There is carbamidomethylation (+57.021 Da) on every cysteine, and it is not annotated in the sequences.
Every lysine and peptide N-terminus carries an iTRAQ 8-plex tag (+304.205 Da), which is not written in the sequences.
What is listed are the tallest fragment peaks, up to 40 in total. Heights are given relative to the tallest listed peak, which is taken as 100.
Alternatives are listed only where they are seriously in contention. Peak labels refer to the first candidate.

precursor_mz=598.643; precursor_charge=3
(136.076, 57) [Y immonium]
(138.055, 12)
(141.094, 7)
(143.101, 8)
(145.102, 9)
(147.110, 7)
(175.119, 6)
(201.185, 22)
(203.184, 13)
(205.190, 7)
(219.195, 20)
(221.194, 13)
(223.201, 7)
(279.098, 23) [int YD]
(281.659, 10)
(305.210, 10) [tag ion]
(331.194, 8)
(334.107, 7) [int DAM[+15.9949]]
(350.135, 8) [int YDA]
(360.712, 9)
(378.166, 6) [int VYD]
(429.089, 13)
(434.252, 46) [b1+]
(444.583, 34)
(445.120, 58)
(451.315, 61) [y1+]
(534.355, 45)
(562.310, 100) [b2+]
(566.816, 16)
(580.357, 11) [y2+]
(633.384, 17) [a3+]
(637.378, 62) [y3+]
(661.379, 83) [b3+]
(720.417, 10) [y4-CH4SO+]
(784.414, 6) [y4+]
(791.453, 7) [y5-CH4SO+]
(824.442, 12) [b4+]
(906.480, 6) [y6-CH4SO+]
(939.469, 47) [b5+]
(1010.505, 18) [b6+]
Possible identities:
1. EQVYDAM[+15.9949]GEK - confident
Molecular formula: C63[13C]14H124N18[15N]2O26S
Explained intensity: 65%
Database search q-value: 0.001
Order not shown by the fragments: none

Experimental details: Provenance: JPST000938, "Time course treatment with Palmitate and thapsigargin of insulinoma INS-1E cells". Taxon: Rattus rattus. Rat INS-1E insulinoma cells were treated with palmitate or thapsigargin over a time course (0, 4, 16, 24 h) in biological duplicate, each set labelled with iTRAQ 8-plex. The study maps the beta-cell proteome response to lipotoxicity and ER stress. The sample: material: INS-1E insulinoma cells; strain: INS-1E. The peptides result from digestion with trypsin. Fragmentation by HCD; spectra measured on LTQ Orbitrap Velos.